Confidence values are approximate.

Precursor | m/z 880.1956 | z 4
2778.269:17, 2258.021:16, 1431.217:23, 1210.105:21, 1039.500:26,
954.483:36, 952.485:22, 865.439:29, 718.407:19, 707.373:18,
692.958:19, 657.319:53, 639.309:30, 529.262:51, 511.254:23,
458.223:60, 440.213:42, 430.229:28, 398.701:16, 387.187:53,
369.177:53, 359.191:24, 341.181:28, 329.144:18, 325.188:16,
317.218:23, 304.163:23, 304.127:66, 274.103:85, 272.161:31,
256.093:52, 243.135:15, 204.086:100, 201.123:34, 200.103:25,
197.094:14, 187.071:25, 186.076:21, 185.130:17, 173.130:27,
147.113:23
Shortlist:
1. ADSLAAQPGTTSPVVHTRPAISSFSSSGTGFGEGLK: probable
Precursor error: +1.4 ppm | Bonds covered: 11 of 35 | Protein's organism: Bos taurus | Precursor neutral mass: 3516.753 Da | Residues the ladder does not order: A1-D2, P8-S25, G28-T29, G30-E33, G34-L35
Annotated peaks: [(147.113, "y1"), (173.130, "int(SL-CO)"), (185.130, "int(LA)"), (187.071, "b2"), (200.103, "int(AQ)"), (201.123, "int(SL)"), (256.093, "b3-H2O"), (272.161, "int(SLA)"), (274.103, "b3"), (317.218, "y3"), (359.191, "a4"), (369.177, "b4-H2O"), (387.187, "b4"), (430.229, "a5"), (440.213, "b5-H2O"), (458.223, "b5"), (511.254, "b6-H2O"), (529.262, "b6"), (639.309, "b7-H2O"), (657.319, "b7"), (707.373, "y7"), (865.439, "y9"), (954.483, "y29³⁺"), (1039.500, "y11"), (1431.217, "y29²⁺")]

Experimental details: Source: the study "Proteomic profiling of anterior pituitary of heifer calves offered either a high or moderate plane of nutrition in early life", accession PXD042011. Sample organism: Bos taurus. Conditions of this sample: material: anterior pituitary; time: 21 weeks of age. Enzyme: trypsin. MS/MS on Q Exactive HF, fragmentation by HCD.